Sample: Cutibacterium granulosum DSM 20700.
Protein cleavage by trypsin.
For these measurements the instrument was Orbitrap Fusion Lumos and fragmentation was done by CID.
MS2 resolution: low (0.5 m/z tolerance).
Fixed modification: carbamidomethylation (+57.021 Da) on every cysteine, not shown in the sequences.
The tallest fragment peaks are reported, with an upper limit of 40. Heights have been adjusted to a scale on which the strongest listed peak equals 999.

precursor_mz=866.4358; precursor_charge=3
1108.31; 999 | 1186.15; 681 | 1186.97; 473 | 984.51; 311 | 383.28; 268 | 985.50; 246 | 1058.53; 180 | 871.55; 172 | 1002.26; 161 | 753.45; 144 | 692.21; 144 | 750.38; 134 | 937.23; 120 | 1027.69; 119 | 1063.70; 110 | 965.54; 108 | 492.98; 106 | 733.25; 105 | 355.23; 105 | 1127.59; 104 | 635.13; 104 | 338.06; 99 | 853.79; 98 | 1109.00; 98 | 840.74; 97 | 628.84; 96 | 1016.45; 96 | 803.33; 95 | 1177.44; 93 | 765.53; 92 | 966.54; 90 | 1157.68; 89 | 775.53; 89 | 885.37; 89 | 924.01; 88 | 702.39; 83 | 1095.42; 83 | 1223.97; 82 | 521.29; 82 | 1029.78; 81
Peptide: IIGVVENMSWLAFTAPDTGKEYR, 90%
Elemental formula: C118H181N29O35S; Monoisotopic mass: 2596.2996 Da; Precursor mass error: -5.4 ppm
Fragment annotation: y19++ = 1108.31 | y21++ = 1186.15 | b4 = 383.28 | y18++ = 1058.53 | y15++ = 871.55 | b19++ = 1002.26 | y6 = 753.45 | y16++ = 937.23 | y8 = 965.54 | y2 = 338.06 | y20++ = 1157.68